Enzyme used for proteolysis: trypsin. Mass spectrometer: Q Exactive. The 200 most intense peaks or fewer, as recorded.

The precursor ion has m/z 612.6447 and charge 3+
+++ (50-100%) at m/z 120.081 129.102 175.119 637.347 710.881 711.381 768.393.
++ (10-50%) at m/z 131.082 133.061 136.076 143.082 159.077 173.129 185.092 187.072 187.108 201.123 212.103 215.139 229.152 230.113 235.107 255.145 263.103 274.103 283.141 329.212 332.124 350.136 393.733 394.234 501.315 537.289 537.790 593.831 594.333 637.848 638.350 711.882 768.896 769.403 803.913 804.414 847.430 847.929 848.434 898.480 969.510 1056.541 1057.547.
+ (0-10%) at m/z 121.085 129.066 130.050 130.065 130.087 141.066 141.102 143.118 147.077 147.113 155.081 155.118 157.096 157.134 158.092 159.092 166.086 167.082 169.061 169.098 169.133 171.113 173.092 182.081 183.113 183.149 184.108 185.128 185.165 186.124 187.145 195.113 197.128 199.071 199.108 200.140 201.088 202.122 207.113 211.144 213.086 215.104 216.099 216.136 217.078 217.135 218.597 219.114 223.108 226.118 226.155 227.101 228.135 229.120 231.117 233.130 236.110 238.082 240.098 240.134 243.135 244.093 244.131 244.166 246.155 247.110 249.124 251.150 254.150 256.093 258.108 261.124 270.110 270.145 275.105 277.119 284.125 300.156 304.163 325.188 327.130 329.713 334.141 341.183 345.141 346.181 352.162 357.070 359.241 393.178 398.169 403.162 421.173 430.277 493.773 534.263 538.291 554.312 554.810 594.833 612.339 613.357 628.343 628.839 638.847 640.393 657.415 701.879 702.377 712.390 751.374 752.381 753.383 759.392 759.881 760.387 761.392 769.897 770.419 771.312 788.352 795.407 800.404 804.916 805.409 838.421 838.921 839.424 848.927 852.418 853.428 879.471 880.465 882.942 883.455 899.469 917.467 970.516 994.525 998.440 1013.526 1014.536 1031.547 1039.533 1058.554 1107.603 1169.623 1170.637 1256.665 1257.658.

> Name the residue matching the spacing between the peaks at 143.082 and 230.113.
With a residue mass of 87.032, serine (S) matches the gap of 87.031.

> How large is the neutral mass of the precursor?
Mass (neutral) 1834.912 Da, computed as (m/z − 1.00728) × 3.

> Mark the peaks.
y(1) +R: 175.119
y(2) +A: 246.155
y(3) +I: 359.241
y(4) +A: 430.277
y(5) +A: 501.315
y(6) +R: 657.415
y(6)(2+): 329.212
y(7)(2+) +E: 393.733
y(9)(2+) +AE: 493.773
y(10)(2+) +S: 537.289
y(11)(2+) +L: 593.831
y(12)(2+) +S: 637.347
y(13)(2+) +F: 710.881
y(14)(2+) +D: 768.393
y(15)(2+) +A: 803.913
y(16)(2+) +S: 847.430
y(17)(2+) +A: 882.942
b(2) +AA: 143.082
b(3) +S: 230.113
y(1)-NH3: 158.092
y(6)-NH3: 640.393
y(8)-NH3: 898.480
y(9)-NH3: 969.510
y(10)-NH3: 1056.541
y(11)-NH3: 1169.623
y(12)-NH3: 1256.665
y(12)-H2O(2+): 628.343
y(13)-H2O(2+): 701.879
y(14)-H2O(2+): 759.392
y(14)-NH3(2+): 759.881
y(15)-NH3(2+): 795.407
y(16)-H2O(2+): 838.421
b(3)-H2O: 212.103
b(4)-H2O: 283.141
b(5)-H2O: 398.169
a(3): 202.122
int AS-CO: 131.082
int AS-H2O: 141.066
int AI-CO: 157.134
int AS: 159.077
int AE-CO: 173.092
int SL-CO: 173.129
int SL-H2O: 183.113
int AI: 185.128
int AD: 187.072
int AE: 201.088
int SL: 201.123
int FS-CO: 207.113
int FS: 235.107
int SAD-H2O: 256.093
int DF: 263.103
int SAD: 274.103
int DFS-H2O: 332.124
int ADF: 334.141
int ASAD: 345.141
int DFS: 350.136
int SADF: 421.173
imm. F: 120.081
imm. F isotope: 121.085
b(3) isotope: 231.117
int FS isotope: 236.110
int SAD isotope: 275.105
y(6)(2+) isotope: 329.713
y(7)(2+) isotope: 394.234
y(10)(2+) isotope: 537.790
y(10)(2+) 2nd isotope: 538.291
y(11)(2+) isotope: 594.333
y(11)(2+) 2nd isotope: 594.833
y(12)-H2O(2+) isotope: 628.839
y(12)(2+) isotope: 637.848
y(12)(2+) 2nd isotope: 638.350
y(12)(2+) 3rd isotope: 638.847
y(13)-H2O(2+) isotope: 702.377
y(13)(2+) isotope: 711.381
y(13)(2+) 2nd isotope: 711.882
y(13)(2+) 3rd isotope: 712.390
y(14)-NH3(2+) isotope: 760.387
y(14)(2+) isotope: 768.896
y(14)(2+) 2nd isotope: 769.403
y(15)(2+) isotope: 804.414
y(15)(2+) 2nd isotope: 804.916
y(16)-H2O(2+) isotope: 838.921
y(16)-H2O(2+) 2nd isotope: 839.424
y(16)(2+) isotope: 847.929
y(16)(2+) 2nd isotope: 848.434
y(9)-NH3 isotope: 970.516
y(10)-NH3 isotope: 1057.547
y(10)-NH3 2nd isotope: 1058.554
y(12)-NH3 isotope: 1257.658

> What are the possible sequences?
  AASADFSLSAEERAAIAR (high)

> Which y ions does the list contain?
y1, y2, y3, y4, y5, y6, y7, y9, y10, y11, y12, y13, y14, y15, y16 and y17.

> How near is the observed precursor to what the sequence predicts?
The calculated m/z comes out at 612.6464, for an error of -2.8 ppm.

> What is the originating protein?
Profilin (AA0117_g692, A0A177DVN9, Alternaria alternata), residues 32 to 49.

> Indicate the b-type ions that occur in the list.
b2 and b3.